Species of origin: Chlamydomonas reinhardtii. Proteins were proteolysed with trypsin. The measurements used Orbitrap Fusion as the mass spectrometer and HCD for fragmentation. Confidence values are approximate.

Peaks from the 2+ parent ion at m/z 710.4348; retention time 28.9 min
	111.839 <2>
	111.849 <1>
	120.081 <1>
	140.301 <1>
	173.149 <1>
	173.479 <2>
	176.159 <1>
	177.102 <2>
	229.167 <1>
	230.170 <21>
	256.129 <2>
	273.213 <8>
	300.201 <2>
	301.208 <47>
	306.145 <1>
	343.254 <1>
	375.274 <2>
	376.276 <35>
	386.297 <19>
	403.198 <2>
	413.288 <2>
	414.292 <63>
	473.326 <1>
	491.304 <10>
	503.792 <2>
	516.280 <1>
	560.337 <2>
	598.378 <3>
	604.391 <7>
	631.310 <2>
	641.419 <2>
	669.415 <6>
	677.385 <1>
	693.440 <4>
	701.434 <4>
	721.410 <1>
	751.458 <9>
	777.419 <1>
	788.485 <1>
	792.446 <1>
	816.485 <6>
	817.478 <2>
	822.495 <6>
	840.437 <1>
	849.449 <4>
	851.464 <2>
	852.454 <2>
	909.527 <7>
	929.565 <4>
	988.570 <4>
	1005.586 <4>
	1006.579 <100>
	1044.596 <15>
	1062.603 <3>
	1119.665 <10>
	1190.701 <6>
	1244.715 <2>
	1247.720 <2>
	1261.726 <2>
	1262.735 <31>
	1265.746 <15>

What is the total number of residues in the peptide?
Length: 9 residues.

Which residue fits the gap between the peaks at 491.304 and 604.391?
The interval measures 113.087 and matches leucine or isoleucine (L/I), residue mass 113.084.

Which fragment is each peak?
376.276  y1 +K(tmt)
491.304  y2 +D
604.391  y3 +L
751.458  y4 +F
822.495  y5 +A
909.527  y6 +S
1006.579  y7 +P
503.792  y7^2
1119.665  y8 +I
560.337  y8^2
301.208  b1 +(tmt)-A
414.292  b2 +I
598.378  b4 +PS
669.415  b5 +A
816.485  b6 +F
929.565  b7 +L
1044.596  b8 +D
988.570  y7-H2O
273.213  a1
386.297  a2
641.419  a5
788.485  a6
701.434  precursor-H2O^2
256.129  internal-PSA
306.145  internal-SAF
403.198  internal-PSAF
516.280  internal-PSAFL
631.310  internal-PSAFLD
120.081  Imm-F
230.170  intact tag

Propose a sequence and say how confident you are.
{"(tmt)-AIPSAFLDK(tmt)": 0.90, "(tmt)-ALPSAFLDK(tmt)": 0.10}
The sequence fits with Ile and with Leu.